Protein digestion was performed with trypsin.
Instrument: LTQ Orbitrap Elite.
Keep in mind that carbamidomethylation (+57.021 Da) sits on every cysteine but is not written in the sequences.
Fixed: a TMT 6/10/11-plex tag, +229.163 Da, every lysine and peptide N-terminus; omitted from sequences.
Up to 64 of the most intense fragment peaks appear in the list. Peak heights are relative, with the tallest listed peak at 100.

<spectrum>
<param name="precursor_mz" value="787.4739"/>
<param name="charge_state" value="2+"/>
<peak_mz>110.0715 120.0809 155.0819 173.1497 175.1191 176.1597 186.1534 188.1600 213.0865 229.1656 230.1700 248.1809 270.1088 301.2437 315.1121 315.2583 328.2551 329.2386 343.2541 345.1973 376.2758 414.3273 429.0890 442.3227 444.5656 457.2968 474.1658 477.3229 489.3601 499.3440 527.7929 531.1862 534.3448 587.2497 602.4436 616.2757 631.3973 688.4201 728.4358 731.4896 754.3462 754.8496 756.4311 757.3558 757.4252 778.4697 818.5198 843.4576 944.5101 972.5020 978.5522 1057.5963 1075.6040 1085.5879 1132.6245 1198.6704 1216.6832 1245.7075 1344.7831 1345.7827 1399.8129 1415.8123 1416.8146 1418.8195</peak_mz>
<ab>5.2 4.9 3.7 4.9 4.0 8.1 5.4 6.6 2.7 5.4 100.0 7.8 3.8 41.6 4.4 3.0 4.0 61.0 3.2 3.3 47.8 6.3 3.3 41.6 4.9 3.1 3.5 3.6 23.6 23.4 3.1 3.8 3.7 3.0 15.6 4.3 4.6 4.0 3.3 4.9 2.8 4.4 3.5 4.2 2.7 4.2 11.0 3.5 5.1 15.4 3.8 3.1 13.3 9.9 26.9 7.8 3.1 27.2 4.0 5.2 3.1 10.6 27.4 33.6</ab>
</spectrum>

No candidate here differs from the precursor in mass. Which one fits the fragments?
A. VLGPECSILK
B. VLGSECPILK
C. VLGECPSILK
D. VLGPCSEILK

Choose D, VLGPCSEILK. The number of matched b and y ions is 13 for A, 12 for B, 12 for C and 17 for D.

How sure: firm, 99%
Assignments:
ion	m/z
y1	376.28
y2	489.36
y3	602.44
y4	731.49
y5	818.52
y6	978.55
y7	1075.60
y8	1132.62
y9	1245.71
b1	329.24
b2	442.32
b3	499.34
b5	756.43
b6	843.46
b7	972.50
b8	1085.59
b9	1198.67
y7-H2O	1057.60
a1	301.24
a2	414.33
a5	728.44
a7	944.51
precursor-H2O++	778.47
int GP	155.08
int GPC	315.11
int PCSE	474.17
int PCSEI	587.25
tag ion	230.17